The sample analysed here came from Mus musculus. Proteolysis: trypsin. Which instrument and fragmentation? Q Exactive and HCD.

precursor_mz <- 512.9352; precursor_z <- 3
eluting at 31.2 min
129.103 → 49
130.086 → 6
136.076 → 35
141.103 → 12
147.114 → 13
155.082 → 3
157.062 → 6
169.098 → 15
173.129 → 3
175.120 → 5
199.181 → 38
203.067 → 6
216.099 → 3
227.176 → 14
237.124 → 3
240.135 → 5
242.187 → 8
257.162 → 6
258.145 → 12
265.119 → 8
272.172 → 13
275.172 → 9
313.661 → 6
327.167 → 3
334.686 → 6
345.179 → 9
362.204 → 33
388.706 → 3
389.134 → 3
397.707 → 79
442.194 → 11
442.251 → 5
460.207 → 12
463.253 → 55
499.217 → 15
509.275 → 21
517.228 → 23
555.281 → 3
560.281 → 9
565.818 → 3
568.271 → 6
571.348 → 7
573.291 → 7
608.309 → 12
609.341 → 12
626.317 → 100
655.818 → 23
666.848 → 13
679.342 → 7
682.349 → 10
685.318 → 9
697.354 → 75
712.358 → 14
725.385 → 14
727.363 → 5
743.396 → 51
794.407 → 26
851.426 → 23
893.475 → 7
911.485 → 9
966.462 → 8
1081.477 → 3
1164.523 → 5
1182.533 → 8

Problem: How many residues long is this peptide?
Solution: 14 residues long.

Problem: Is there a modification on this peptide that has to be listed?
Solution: Yes, as follows: deamidation on N6.

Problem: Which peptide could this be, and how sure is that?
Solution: LLKTDN[+0.9840]GPAYTSQK
Reliability: very strong, 99%

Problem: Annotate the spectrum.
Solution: y5 at 626.317; y7²⁺ at 397.707; y6 at 697.354; y4 at 463.253; b7 at 743.396; y1-H2O at 129.103; a2 at 199.181; imm(Y) at 136.076; y3 at 362.204; y7 at 794.407; y12²⁺ at 655.818; y8 at 851.426; internal-PA at 169.098; b2 at 227.176; b7-H2O at 725.385; y13²⁺ at 712.358; y1 at 147.114; internal-PA-CO at 141.103; y5-H2O at 608.309; internal-KTDN[+0.9840] at 460.207; y2-NH3 at 258.145; b9 at 911.485; y2 at 275.172; y3-NH3 at 345.179; y9 at 966.462; y11 at 1182.533; internal-YT at 265.119; internal-LK at 242.187; b9-H2O at 893.475; y6-H2O at 679.342; b5 at 571.348; y2-H2O at 257.162; y1-NH3 at 130.086; b6-H2O²⁺ at 334.686; y5²⁺ at 313.661; y11-H2O at 1164.523; internal-TDN[+0.9840]G at 389.134; internal-SQ at 216.099; internal-GP at 155.082; y7-H2O²⁺ at 388.706; y10 at 1081.477; internal-YT-CO at 237.124